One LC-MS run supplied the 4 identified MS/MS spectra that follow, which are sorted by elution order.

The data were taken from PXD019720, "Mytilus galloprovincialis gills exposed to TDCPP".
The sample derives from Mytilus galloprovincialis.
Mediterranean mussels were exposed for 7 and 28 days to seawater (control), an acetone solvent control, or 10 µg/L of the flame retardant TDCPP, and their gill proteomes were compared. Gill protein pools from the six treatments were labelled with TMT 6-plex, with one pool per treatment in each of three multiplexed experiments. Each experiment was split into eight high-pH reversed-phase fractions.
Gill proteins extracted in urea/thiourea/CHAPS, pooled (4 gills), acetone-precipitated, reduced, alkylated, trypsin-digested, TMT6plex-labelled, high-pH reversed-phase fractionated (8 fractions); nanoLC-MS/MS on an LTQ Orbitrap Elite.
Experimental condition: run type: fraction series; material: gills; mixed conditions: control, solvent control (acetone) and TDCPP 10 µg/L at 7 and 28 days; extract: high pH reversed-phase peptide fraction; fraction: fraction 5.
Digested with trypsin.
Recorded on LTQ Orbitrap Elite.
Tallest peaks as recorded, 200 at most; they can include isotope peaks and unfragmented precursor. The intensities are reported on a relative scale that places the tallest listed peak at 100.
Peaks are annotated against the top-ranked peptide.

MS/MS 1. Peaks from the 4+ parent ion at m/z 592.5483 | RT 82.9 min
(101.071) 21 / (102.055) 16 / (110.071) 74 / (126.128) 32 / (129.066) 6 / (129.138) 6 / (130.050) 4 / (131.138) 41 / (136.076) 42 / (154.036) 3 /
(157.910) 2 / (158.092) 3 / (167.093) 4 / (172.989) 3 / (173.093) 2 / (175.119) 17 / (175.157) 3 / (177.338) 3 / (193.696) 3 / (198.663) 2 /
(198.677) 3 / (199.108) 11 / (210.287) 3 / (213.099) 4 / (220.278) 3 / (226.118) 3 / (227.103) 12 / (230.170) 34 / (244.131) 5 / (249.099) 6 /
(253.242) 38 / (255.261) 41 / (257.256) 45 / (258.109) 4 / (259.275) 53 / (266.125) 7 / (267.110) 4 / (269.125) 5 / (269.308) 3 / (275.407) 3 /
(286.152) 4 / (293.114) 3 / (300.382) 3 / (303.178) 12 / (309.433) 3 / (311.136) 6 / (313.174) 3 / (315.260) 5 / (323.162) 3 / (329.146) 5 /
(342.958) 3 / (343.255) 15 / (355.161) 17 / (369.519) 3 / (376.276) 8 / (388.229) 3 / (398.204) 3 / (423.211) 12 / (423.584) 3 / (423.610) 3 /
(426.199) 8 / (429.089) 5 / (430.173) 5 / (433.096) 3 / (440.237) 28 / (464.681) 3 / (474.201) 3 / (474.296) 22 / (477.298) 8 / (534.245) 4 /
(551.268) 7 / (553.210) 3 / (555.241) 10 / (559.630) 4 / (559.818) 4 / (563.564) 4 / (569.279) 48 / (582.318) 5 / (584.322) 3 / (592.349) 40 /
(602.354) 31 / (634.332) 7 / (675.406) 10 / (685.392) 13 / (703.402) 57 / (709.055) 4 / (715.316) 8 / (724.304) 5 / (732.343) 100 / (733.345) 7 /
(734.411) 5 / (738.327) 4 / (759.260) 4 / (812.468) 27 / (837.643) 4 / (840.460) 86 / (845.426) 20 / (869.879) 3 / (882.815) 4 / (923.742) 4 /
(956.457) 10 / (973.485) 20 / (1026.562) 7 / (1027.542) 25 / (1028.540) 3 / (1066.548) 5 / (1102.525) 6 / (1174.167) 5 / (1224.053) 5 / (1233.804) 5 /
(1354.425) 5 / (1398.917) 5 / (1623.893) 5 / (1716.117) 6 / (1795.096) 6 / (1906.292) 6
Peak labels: y1 (175.119), y2 (303.178), y3 (440.237), y4 (569.279), y5 (732.343), y6 (845.426), y7 (973.485), y8 (1102.525), b1 (343.255), b2 (474.296), b3 (602.354), b4 (703.402), b5 (840.460), b7 (1066.548), y1-NH3 (158.092), y2-NH3 (286.152), y4-H2O (551.268), y5-NH3 (715.316), y7-NH3 (956.457), b4-H2O (685.392), a1 (315.260), a4 (675.406), a5 (812.468), int. PE-CO (199.108), int. PE (227.103), int. EH-H2O (249.099), int. EQ (258.109), int. HQ (266.125), int. EH (267.110), int. YE (293.114), int. EQA-H2O (311.136), int. EQA (329.146), int. PEQ (355.161), int. PEQA (426.199), int. YEH (430.173), int. PEQAE (555.241), imm. Q (101.071), imm. E (102.055), imm. H (110.071), imm. Y (136.076), tag ion (230.170), tag reporter (126.128), tag reporter (129.138), tag reporter (131.138), y5 isotope (733.345)
Putative peptide: (tmt)-LMQTHPEQAEQIYEHQR
Reliability: very high
Monoisotopic mass: 2366.1640 Da
Bonds covered: 14 of 16
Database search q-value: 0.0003

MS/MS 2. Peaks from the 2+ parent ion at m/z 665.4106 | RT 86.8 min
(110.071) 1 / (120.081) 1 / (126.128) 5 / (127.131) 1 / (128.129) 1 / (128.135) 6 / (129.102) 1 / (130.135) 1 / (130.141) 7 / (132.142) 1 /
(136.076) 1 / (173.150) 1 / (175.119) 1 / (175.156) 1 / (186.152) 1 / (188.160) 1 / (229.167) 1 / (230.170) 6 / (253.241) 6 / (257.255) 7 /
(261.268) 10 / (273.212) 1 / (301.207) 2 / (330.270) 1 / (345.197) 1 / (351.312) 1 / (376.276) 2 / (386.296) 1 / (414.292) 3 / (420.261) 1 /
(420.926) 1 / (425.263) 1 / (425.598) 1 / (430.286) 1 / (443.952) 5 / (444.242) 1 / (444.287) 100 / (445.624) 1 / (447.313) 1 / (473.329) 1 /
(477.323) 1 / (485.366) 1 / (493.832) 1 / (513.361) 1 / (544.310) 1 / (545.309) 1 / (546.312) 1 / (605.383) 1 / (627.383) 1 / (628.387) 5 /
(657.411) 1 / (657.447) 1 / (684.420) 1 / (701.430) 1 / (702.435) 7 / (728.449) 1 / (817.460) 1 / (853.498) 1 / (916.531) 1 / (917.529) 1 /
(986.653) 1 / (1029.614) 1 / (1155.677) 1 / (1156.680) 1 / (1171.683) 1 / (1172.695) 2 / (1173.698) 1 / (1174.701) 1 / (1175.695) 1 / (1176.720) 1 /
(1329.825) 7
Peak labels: y1 (376.276), y2 (477.323), y3 (605.383), y4 (702.435), y5 (817.460), y6 (916.531), y7 (1029.614), b1 (301.207), b2 (414.292), b3 (513.361), b4 (628.387), b6 (853.498), y4-H2O (684.420), a1 (273.212), a2 (386.296), a3 (485.366), tag ion (230.170), tag reporter (126.128), tag reporter (127.131), tag reporter (128.129), tag reporter (128.135), tag reporter (130.135), tag reporter (130.141), y6 isotope (917.529)
Putative peptide: (tmt)-ALVDPQTK(tmt)
Reliability: high
Monoisotopic mass: 1328.8069 Da
Bonds covered: 7 of 7
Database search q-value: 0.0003

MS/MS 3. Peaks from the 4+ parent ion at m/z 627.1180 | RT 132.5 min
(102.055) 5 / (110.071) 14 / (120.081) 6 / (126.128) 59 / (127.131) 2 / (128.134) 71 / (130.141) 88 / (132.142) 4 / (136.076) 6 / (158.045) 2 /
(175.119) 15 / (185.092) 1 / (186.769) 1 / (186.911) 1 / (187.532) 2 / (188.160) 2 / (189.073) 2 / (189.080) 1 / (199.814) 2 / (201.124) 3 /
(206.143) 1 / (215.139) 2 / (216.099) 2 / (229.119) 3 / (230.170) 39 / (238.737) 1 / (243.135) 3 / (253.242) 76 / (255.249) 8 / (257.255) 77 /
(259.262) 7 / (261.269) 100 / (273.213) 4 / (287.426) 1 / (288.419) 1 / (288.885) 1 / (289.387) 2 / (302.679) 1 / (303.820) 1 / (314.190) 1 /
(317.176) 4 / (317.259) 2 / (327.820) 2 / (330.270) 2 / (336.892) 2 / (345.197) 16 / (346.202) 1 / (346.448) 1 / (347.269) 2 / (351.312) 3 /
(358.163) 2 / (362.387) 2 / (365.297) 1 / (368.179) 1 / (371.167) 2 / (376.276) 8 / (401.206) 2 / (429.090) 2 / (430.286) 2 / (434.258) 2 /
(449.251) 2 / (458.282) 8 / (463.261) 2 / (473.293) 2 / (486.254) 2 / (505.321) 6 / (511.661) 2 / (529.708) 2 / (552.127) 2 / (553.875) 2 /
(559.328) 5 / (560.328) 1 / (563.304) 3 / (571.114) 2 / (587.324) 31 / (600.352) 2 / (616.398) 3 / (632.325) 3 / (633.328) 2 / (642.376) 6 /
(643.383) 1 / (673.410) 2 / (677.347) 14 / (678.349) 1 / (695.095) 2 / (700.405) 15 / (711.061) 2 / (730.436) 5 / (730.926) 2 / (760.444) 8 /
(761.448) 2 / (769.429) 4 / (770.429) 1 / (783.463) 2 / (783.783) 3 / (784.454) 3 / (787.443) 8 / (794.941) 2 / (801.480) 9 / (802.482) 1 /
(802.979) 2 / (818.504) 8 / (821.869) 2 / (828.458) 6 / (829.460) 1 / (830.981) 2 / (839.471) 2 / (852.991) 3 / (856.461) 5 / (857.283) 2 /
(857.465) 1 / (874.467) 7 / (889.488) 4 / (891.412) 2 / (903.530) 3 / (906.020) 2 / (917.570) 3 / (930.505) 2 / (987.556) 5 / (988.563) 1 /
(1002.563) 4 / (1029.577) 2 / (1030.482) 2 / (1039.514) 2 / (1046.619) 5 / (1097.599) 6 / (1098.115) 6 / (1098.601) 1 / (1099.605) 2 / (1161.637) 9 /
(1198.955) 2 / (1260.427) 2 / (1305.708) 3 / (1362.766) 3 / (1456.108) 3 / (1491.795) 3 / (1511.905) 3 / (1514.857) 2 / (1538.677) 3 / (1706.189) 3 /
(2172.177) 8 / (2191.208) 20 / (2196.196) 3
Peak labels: y1 (175.119), y5 (818.504), y6 (917.570), y7 (1046.619), y8 (1161.637), y12(2+) (903.530), b1 (345.197), b2 (458.282), b3 (587.324), b4 (700.405), b5 (787.443), b6 (874.467), b7 (987.556), b9(2+) (730.436), b10(2+) (794.941), y3-NH3 (616.398), y5-NH3 (801.480), y7-NH3 (1029.577), b5-H2O (769.429), b6-H2O (856.461), a2 (430.286), a3 (559.328), int. SLK(tmt)D (673.410), imm. E (102.055), tag ion (230.170), tag reporter (126.128), tag reporter (127.131), tag reporter (128.134), tag reporter (130.141), b1 isotope (346.202), a3 isotope (560.328), b5-H2O isotope (770.429), y5-NH3 isotope (802.482), b6-H2O isotope (857.465), b7 isotope (988.563)
Putative peptide: (tmt)-DLEISSLK(tmt)DEVANTK(tmt)R
Reliability: very high
Monoisotopic mass: 2504.4419 Da
Bonds covered: 12 of 15
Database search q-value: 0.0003

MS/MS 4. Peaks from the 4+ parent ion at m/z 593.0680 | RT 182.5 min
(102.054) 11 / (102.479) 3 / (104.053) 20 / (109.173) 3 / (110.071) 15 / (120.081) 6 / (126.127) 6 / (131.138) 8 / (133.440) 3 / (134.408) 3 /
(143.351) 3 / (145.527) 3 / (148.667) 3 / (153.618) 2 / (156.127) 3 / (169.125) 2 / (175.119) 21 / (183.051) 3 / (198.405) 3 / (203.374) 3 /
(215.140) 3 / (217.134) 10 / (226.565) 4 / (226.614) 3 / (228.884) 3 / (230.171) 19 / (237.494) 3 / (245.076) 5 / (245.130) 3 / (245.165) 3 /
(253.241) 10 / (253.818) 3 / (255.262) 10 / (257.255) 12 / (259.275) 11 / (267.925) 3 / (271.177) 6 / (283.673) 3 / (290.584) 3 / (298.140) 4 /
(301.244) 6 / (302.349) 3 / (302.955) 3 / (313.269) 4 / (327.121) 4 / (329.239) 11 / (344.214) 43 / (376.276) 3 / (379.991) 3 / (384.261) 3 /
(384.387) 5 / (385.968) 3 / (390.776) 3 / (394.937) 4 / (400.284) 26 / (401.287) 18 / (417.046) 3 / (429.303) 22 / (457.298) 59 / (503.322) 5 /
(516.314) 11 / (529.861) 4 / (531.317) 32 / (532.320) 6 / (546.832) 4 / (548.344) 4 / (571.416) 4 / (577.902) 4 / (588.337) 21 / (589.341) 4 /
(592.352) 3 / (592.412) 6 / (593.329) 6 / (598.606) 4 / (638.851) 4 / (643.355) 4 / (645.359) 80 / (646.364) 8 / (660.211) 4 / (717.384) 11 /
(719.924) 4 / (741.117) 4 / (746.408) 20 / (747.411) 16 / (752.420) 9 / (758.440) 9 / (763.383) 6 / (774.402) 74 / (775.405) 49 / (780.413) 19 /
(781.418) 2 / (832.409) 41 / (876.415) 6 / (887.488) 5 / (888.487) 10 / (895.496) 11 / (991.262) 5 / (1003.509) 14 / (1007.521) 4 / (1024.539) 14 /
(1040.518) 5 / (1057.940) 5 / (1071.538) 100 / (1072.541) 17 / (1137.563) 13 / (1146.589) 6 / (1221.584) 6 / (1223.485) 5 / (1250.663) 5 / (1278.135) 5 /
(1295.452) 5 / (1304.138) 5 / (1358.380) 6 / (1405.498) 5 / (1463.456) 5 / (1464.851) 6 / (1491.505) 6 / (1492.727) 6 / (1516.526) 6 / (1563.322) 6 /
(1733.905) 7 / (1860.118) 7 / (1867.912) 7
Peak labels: y1 (175.119), y4 (516.314), y5 (645.359), y6 (758.440), y7 (895.496), y8 (1024.539), b1 (344.214), b2 (457.298), b3 (588.337), b4 (717.384), b5 (832.409), y2-NH3 (271.177), y3-NH3 (384.261), y8-NH3 (1007.521), y10-NH3(2+) (638.851), a2 (429.303), int. PFIRE (643.355), int. PFIREH (780.413), imm. E (102.054), imm. M (104.053), imm. H (110.071), imm. F (120.081), tag ion (230.171), tag reporter (126.127), tag reporter (131.138), b3 isotope (589.341), y5 isotope (646.364), int. PFIREH isotope (781.418)
Putative peptide: (tmt)-NIMEDPFIREHIEDLLR
Reliability: very high
Monoisotopic mass: 2368.2412 Da
Bonds covered: 11 of 16
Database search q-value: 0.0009